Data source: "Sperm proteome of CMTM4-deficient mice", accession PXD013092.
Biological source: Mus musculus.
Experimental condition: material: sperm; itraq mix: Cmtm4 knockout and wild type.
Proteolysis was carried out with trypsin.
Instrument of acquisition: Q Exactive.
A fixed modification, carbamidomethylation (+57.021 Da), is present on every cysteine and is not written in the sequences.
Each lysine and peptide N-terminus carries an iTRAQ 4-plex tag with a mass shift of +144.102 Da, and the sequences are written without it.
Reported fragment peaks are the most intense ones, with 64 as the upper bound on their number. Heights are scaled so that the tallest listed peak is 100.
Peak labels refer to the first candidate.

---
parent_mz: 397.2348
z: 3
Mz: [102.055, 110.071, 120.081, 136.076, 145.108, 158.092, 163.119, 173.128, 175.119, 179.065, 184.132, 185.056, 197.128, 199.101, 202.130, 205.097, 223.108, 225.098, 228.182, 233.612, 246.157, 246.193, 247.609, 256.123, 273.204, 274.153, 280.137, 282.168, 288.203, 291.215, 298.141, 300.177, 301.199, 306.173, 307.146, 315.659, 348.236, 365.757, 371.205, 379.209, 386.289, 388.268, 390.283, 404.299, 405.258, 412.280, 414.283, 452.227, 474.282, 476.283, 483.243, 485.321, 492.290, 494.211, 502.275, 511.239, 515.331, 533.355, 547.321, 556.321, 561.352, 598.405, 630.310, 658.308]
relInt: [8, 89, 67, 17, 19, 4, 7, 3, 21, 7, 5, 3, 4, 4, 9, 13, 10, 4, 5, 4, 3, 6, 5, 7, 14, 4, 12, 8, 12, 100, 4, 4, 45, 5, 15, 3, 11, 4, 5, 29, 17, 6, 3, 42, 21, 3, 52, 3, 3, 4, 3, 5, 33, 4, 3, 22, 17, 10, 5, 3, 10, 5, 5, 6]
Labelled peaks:
291.215	y1+
348.236	y2+
405.258	y3+
492.290	y4+
202.130	b1+
301.199	b2+
414.283	b3+
561.352	b4+
474.282	y4-H2O+
306.173	y5-H2O++
273.204	a2+
386.289	a3+
533.355	a4+
225.098	HS internal
110.071	H immonium
120.081	F immonium
145.108	intact tag
Assignment: GVLFHSGGK [very high, 99%]
PTMs: only the fixed ones
Elemental formula: C49[13C]6H88N14[15N]2O13
Monoisotopic mass: 1188.6859 Da
Error: -2.8 ppm
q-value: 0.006
Protein's organism: Mus musculus